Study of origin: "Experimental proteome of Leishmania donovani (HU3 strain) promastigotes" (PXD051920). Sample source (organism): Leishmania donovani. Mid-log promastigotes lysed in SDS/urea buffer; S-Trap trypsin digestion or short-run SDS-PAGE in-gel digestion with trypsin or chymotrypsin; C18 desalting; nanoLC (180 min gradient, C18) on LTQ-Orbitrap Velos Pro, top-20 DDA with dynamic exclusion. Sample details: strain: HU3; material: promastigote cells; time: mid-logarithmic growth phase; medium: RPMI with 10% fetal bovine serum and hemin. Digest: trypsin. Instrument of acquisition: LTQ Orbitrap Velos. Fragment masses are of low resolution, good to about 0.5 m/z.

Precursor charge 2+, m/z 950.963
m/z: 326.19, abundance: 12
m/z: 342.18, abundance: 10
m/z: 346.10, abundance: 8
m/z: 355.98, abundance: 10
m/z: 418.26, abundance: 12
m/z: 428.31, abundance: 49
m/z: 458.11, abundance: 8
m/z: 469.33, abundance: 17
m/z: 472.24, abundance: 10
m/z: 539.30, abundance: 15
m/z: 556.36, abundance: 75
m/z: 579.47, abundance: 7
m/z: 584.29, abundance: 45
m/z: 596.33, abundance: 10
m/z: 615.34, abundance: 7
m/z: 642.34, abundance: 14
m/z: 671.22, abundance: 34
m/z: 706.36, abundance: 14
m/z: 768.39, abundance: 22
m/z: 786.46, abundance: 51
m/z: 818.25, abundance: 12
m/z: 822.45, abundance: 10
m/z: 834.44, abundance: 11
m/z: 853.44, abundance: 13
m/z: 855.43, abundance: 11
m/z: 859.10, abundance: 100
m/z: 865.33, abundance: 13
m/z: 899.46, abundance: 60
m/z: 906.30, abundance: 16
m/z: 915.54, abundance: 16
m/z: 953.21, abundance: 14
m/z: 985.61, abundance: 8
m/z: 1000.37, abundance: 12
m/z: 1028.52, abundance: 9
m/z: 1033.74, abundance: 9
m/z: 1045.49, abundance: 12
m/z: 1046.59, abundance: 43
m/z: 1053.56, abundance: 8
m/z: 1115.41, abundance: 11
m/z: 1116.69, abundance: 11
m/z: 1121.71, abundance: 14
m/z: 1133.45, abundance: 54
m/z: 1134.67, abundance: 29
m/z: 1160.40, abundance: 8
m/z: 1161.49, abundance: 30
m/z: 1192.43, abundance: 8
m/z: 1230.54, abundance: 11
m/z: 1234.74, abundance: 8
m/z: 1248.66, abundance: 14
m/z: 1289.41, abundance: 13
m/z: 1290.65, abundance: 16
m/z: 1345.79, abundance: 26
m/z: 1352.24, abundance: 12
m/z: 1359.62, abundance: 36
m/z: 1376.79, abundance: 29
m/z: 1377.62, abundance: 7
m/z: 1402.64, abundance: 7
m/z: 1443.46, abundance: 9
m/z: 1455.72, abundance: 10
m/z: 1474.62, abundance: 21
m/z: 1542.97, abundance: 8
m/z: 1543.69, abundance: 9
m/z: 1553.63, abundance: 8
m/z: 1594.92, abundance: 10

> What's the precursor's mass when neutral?
Evaluating 2 × (m/z − 1.00728) gives 1899.911 Da.

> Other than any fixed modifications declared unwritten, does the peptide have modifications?
No reportable modification.

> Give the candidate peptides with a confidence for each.
IAPQDQDSFLDDQPGVR
How sure: almost certain, 99%

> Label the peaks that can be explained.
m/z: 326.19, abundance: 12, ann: n/a
m/z: 342.18, abundance: 10, ann: n/a
m/z: 346.10, abundance: 8, ann: n/a
m/z: 355.98, abundance: 10, ann: n/a
m/z: 418.26, abundance: 12, ann: n/a
m/z: 428.31, abundance: 49, ann: y4
m/z: 458.11, abundance: 8, ann: n/a
m/z: 469.33, abundance: 17, ann: n/a
m/z: 472.24, abundance: 10, ann: n/a
m/z: 539.30, abundance: 15, ann: y5-NH3
m/z: 556.36, abundance: 75, ann: y5
m/z: 579.47, abundance: 7, ann: n/a
m/z: 584.29, abundance: 45, ann: n/a
m/z: 596.33, abundance: 10, ann: n/a
m/z: 615.34, abundance: 7, ann: n/a
m/z: 642.34, abundance: 14, ann: n/a
m/z: 671.22, abundance: 34, ann: y6
m/z: 706.36, abundance: 14, ann: n/a
m/z: 768.39, abundance: 22, ann: b7
m/z: 786.46, abundance: 51, ann: y7
m/z: 818.25, abundance: 12, ann: n/a
m/z: 822.45, abundance: 10, ann: n/a
m/z: 834.44, abundance: 11, ann: n/a
m/z: 853.44, abundance: 13, ann: n/a
m/z: 855.43, abundance: 11, ann: b8
m/z: 859.10, abundance: 100, ann: y15++
m/z: 865.33, abundance: 13, ann: n/a
m/z: 899.46, abundance: 60, ann: y8
m/z: 906.30, abundance: 16, ann: n/a
m/z: 915.54, abundance: 16, ann: n/a
m/z: 953.21, abundance: 14, ann: n/a
m/z: 985.61, abundance: 8, ann: b9-NH3
m/z: 1000.37, abundance: 12, ann: n/a
m/z: 1028.52, abundance: 9, ann: y9-H2O
m/z: 1033.74, abundance: 9, ann: n/a
m/z: 1045.49, abundance: 12, ann: n/a
m/z: 1046.59, abundance: 43, ann: y9
m/z: 1053.56, abundance: 8, ann: n/a
m/z: 1115.41, abundance: 11, ann: n/a
m/z: 1116.69, abundance: 11, ann: n/a
m/z: 1121.71, abundance: 14, ann: n/a
m/z: 1133.45, abundance: 54, ann: y10
m/z: 1134.67, abundance: 29, ann: n/a
m/z: 1160.40, abundance: 8, ann: n/a
m/z: 1161.49, abundance: 30, ann: n/a
m/z: 1192.43, abundance: 8, ann: n/a
m/z: 1230.54, abundance: 11, ann: b11
m/z: 1234.74, abundance: 8, ann: n/a
m/z: 1248.66, abundance: 14, ann: y11
m/z: 1289.41, abundance: 13, ann: n/a
m/z: 1290.65, abundance: 16, ann: n/a
m/z: 1345.79, abundance: 26, ann: n/a
m/z: 1352.24, abundance: 12, ann: n/a
m/z: 1359.62, abundance: 36, ann: y12-NH3
m/z: 1376.79, abundance: 29, ann: y12
m/z: 1377.62, abundance: 7, ann: y12 13C
m/z: 1402.64, abundance: 7, ann: n/a
m/z: 1443.46, abundance: 9, ann: n/a
m/z: 1455.72, abundance: 10, ann: b13-H2O
m/z: 1474.62, abundance: 21, ann: n/a
m/z: 1542.97, abundance: 8, ann: n/a
m/z: 1543.69, abundance: 9, ann: n/a
m/z: 1553.63, abundance: 8, ann: b14-NH3
m/z: 1594.92, abundance: 10, ann: n/a

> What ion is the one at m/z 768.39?
The m/z 768.39 peak is b7, meaning the first 7 residues (IAPQDQD), charge 1+.

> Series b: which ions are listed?
b7, b8 and b11.